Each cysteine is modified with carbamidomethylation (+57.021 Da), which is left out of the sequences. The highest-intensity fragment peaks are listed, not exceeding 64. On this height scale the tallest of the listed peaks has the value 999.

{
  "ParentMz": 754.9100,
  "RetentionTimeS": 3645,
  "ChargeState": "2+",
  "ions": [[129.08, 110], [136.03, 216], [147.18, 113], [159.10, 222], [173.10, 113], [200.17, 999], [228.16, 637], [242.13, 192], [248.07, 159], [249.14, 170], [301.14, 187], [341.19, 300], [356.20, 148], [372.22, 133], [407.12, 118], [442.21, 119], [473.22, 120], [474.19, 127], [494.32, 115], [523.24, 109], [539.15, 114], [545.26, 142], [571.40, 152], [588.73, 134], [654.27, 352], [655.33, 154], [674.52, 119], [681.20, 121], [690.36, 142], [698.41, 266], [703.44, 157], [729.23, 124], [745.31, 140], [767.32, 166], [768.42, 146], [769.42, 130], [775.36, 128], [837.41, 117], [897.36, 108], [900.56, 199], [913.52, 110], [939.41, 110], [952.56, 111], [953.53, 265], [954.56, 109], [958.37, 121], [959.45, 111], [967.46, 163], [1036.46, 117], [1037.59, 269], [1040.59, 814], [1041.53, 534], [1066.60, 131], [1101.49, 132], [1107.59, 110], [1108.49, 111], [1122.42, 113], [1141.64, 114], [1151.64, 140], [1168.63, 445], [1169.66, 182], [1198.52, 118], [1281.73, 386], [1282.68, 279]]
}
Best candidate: NILQSWISAFTTK, confident
Modifications: none
Chemical formula: C70H109N17O20
Calculated monoisotopic mass: 1507.8035 Da
Cleavages seen: 8 of 12
Peak assignments: y1 = 147.18, y2 = 248.07, y6 = 654.27, y7 = 767.32, y8 = 953.53, y9 = 1040.59, y10 = 1168.63, y11 = 1281.73, b2 = 228.16, b3 = 341.19, y1-H2O = 129.08, y10-NH3 = 1151.64, b7-H2O = 837.41, a2 = 200.17, imm. W = 159.10, y6+i = 655.33, y8+i = 954.56, y9+i = 1041.53, y10+i = 1169.66, y11+i = 1282.68

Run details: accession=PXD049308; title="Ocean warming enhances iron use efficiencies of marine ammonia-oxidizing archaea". The biological source of the sample is Nitrosopumilus maritimus SCM1. The sample: strain: SCM1; material: whole cells; medium: trace metal clean medium with 1 mM ammonia. Proteins were subjected to digestion with trypsin. MS/MS acquired on Orbitrap Fusion. MS2 resolution: low (0.5 m/z tolerance).